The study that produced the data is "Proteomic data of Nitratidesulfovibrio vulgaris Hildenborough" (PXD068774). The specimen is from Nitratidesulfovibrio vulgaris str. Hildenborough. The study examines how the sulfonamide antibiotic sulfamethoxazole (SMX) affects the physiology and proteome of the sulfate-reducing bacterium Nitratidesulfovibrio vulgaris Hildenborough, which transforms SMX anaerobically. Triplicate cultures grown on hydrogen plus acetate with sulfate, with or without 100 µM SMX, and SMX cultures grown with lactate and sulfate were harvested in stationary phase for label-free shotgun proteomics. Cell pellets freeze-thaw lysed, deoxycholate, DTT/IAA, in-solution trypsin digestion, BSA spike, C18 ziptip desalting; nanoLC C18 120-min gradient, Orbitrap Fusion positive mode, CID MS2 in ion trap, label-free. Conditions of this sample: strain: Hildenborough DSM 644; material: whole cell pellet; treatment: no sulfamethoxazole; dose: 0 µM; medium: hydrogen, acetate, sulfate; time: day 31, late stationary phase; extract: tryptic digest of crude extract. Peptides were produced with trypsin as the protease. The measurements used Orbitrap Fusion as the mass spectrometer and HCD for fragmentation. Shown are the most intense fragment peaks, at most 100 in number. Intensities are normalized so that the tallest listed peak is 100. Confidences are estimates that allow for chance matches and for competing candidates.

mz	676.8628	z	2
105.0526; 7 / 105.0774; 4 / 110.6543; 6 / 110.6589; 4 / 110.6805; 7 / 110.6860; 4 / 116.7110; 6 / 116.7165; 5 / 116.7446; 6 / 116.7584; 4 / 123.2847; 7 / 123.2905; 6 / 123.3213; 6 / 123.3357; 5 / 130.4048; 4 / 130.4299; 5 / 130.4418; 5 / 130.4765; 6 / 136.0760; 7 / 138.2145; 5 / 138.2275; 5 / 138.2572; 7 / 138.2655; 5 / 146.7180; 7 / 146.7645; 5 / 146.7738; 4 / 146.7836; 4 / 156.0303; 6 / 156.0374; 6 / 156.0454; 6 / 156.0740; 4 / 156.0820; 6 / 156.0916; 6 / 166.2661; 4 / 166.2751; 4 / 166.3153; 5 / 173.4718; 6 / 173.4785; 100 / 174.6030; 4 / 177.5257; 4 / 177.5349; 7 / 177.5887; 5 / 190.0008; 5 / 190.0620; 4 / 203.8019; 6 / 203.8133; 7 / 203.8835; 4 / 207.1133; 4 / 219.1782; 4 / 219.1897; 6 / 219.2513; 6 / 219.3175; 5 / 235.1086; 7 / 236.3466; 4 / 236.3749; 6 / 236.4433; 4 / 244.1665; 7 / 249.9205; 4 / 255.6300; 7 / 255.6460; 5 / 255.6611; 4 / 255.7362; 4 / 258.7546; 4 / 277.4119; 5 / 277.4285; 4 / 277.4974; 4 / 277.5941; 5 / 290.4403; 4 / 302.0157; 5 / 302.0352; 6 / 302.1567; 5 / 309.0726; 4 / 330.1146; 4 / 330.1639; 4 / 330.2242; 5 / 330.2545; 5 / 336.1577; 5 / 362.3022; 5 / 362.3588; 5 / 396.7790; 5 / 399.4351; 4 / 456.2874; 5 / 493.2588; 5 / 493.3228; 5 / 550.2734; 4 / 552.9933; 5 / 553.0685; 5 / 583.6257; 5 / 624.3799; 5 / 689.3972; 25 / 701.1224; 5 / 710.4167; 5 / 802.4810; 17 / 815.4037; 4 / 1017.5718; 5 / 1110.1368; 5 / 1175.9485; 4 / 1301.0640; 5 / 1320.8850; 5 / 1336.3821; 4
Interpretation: YATSQLAQTTLR
Confidence in the match: 55%
Ions assigned: y6+ = 689.40 | y7+ = 802.48 | imm(Y) = 136.08 | b2+ = 235.11 | y9+ = 1017.57 | b3+ = 336.16 | a2+ = 207.11